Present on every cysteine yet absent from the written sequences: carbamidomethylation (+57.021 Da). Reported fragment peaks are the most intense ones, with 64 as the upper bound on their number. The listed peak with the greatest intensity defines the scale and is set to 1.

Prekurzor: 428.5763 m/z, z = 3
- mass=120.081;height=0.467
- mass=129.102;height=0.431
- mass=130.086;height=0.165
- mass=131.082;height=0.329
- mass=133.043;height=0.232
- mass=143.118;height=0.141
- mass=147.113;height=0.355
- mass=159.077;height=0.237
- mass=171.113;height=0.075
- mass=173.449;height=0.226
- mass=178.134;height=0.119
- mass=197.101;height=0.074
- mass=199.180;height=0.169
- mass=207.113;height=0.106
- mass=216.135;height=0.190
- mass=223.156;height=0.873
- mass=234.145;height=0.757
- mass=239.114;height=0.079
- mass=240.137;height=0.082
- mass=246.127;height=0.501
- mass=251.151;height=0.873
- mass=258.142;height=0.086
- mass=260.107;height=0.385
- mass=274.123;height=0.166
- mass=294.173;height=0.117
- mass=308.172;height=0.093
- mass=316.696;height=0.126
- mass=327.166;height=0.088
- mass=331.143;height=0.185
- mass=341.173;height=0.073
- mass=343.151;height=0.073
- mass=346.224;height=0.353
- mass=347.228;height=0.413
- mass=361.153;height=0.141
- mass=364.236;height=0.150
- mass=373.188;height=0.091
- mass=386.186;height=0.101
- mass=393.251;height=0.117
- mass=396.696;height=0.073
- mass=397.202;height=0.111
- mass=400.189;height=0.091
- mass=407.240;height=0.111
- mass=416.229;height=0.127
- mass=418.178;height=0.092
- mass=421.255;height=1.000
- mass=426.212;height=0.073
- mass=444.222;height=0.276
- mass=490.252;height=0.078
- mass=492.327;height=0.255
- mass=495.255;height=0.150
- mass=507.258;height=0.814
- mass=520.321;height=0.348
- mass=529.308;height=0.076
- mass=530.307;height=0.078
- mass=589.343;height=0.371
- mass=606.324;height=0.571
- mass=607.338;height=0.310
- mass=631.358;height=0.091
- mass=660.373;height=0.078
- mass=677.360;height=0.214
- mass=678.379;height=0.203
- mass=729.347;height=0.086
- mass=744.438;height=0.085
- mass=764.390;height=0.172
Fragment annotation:
- y1, 147.113
- y2, 234.145
- y3, 347.228
- y4, 507.258
- y5, 606.324
- y6, 677.360
- y7, 764.390
- b2, 251.151
- b3, 364.236
- b4, 421.255
- b5, 520.321
- y1-H2O, 129.102
- y1-NH3, 130.086
- y2-H2O, 216.135
- b3-H2O, 346.224
- b6-H2O, 589.343
- b7-H2O, 660.373
- a2, 223.156
- a5, 492.327
- int(SA-CO), 131.082
- int(LG-CO), 143.118
- int(SA), 159.077
- int(LG), 171.113
- int(CI-CO), 246.127
- int(VC), 260.107
- int(CI), 274.123
- int(AVC), 331.143
- int(CIS), 361.153
- int(VCI), 373.188
- immonium C(cam), 133.043
Candidate: HLLGVSAVCISK
Estimated confidence: 0.99
Other contenders: n/a
Calculated mass: 1282.7067 Da
Error: +0.3 ppm
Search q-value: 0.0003
Source protein: Bacterial extracellular solute-binding protein, family 7 (HMPREF0397_0438, D5RB53)
Residues: 244-255
Species: Fusobacterium nucleatum
Residues whose order the peaks leave open: H1-L2

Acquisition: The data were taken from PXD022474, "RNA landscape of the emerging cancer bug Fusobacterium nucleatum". Sample species: Fusobacterium nucleatum subsp. nucleatum ATCC 23726. Sample conditions: strain: ATCC 23726. Cleavage enzyme: trypsin. Acquisition: HCD on Orbitrap Fusion.